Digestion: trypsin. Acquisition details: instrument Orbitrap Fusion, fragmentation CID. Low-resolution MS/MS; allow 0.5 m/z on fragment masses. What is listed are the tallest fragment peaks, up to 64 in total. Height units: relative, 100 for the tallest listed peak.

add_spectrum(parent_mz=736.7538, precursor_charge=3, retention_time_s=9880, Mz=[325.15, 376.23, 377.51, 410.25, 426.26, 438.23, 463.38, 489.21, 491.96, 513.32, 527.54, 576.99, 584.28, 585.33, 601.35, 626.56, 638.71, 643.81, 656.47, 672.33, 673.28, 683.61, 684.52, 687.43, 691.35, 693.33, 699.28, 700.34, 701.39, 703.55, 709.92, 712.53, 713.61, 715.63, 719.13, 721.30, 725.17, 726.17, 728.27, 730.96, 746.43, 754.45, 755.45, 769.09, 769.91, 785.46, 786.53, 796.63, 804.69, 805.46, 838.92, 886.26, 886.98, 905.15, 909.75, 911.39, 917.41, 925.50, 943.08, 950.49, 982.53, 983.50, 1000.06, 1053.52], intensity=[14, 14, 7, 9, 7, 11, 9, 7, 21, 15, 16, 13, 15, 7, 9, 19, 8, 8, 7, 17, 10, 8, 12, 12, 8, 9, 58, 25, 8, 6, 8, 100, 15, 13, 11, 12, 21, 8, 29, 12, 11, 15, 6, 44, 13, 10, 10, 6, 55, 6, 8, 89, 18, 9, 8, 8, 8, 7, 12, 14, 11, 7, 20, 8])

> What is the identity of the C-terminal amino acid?
Lysine, written K.

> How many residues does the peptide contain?
A total of 19 residues.

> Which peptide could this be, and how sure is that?
IPNIYAIGDVVAGPMLAHK[TMT6plex]
Certainty: 0.99

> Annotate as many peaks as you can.
b3 (325.15); y1 (376.23); a4 (410.25); b4 (438.23); y6(2+) (463.38); y7(2+) (491.96); y2 (513.32); y9(2+) (576.99); y3 or b5-NH3 (584.28); b5 (601.35); y10(2+) (626.56); b6 (672.33); b6+i (673.28); b14(2+) (691.35); y18(3+) (699.28); y12-H2O(2+) (703.55); y12(2+) (712.53); parent-H2O(3+) (730.96); y13(2+) (769.09); b7 (785.46); y14(2+) (804.69); y15(2+) (886.26); b18(2+) (917.41); y6 (925.50); y7 (982.53); y7+i (983.50); y8 (1053.52)